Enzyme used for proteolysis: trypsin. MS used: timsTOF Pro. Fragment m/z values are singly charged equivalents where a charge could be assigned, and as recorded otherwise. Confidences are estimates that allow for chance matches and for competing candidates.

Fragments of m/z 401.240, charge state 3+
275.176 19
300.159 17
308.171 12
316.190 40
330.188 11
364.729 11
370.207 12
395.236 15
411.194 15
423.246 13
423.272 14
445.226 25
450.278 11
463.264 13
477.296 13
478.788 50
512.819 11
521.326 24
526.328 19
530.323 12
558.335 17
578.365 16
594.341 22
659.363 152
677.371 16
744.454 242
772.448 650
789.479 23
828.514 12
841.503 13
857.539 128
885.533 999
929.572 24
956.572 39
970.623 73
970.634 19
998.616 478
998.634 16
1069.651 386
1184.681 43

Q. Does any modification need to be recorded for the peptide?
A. Yes, report hydroxyisobutyrylation on K5.

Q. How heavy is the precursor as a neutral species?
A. 1200.698 Da, the result of (m/z minus 1.00728) times 3.

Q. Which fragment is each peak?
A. b3 at 308.171; b4 at 445.226; b5 at 659.363; b5²⁺ at 330.188; b6 at 772.448; b7 at 885.533; b8 at 998.616; b9 at 1069.651; y3-NH3 at 300.159; y5-NH3 at 526.328; a6 at 744.454; a7 at 857.539; a8 at 970.623; prec-H2O³⁺ at 395.236; int. HK[hydroxyisobutyryl]IL at 578.365

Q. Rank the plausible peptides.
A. GLHHK[hydroxyisobutyryl]ILLAN, high, 90%

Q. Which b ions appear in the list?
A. b3, b4, b5, b6, b7, b8 and b9.

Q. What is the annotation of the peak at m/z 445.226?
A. m/z 445.226 is identified as b4, representing the first 4 residues (GLHH), charge 1+.

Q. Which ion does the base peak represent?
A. At m/z 885.533 the ion is b7, which denotes the first 7 residues (GLHHKIL), charge 1+.